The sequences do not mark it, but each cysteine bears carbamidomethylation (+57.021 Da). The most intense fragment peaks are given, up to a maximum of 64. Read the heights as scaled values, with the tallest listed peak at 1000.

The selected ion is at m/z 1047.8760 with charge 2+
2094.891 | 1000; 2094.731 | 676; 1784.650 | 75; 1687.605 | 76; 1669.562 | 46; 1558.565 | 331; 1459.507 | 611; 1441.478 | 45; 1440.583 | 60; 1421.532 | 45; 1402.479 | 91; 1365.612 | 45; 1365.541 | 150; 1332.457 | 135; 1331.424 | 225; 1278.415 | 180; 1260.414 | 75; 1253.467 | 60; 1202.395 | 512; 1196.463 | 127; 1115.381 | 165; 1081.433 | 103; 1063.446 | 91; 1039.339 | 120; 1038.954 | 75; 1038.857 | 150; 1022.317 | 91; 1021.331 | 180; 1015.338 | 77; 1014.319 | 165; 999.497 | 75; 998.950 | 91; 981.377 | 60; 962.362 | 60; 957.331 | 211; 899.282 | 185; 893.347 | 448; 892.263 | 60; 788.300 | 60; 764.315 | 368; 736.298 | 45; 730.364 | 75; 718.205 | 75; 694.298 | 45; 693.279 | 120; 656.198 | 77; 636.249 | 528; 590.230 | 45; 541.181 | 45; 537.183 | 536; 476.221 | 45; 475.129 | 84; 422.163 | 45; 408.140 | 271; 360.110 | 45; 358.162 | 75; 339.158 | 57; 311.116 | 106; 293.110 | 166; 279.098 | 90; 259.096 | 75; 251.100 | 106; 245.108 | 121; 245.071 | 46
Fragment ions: 2094.73 parent, 1459.51 y14, 537.18 b4, 636.25 b5, 1202.40 y11, 893.35 b8, 764.32 b7, 1558.57 y15, 408.14 b3, 1331.42 y12, 899.28 y8, 293.11 y2-H2O, 1014.32 y9, 1115.38 y10, 1038.86 parent-H2O++, 1196.46 b11, 693.28 b6, 251.10 a2, 1081.43 b10, 1402.48 y13, 279.10 b2, 475.13 int. Q[Deamidated]DDD, 656.20 y5, 1687.61 y16, 358.16 int. EEV, 1784.65 b17, 962.36 b9-H2O, 1253.47 b12, 541.18 y4, 1421.53 b14-H2O, 1441.48 y14-H2O
Peptide call: DYEEVGAESTDGGQ[Deamidated]DDDEY (95%)
PTMs: deamidation on Q14 | Error: +1.4 ppm | Share of listed intensity explained: 64% | Bonds covered: 14 of 18 | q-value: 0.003 | Order not fixed by the main ion series: D1-Y2, G13-Q14, E18-Y19

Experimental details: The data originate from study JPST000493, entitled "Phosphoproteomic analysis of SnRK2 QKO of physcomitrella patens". Sample conditions: organism: Physcomitrella patens. Proteins were subjected to digestion with trypsin. MS instrument: TripleTOF 5600.